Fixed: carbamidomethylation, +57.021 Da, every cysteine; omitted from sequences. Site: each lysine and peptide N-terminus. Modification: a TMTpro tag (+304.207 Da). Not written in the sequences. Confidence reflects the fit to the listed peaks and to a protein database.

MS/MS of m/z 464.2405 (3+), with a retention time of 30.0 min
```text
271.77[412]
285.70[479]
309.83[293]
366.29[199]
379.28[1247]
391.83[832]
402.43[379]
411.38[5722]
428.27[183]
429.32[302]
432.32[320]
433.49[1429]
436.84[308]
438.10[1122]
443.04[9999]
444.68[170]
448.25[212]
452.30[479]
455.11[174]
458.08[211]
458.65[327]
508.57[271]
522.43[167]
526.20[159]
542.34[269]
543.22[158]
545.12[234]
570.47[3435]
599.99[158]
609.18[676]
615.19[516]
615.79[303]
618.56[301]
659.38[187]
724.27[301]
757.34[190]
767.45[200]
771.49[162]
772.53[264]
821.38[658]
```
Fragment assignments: 724.27 = y6; 821.38 = y7 +P; 411.38 = y7²⁺; 433.49 = b1 +Q; 570.47 = b2 +H; 285.70 = b2²⁺; 391.83 = b4²⁺ +PD; 542.34 = a2
Top hit: QHPDM(+15.99)SVTR (prob. 0.98)
Chemical formula: C51[13C]7H96N16[15N]2O19S
Theoretical neutral mass: 1389.6995 Da
Precursor error: +0.1 ppm
Backbone bonds with an ion: 4 of 8
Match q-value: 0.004
Protein match: Band 4.1-like protein 2 (Epb41l2, O70318)
Location: 965-973
Taxon: Mus musculus

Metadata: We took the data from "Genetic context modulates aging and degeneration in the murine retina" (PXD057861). The analysed material came from Mus musculus. Conditions of this sample: material: retina; mixed conditions: nine mouse strains at 4, 12 and 18 months, both sexes, plus pooled carrier channel. Digestion: trypsin. MS2 spectra: CID, acquired on Orbitrap Eclipse. Fragment masses are of low resolution, good to about 0.5 m/z.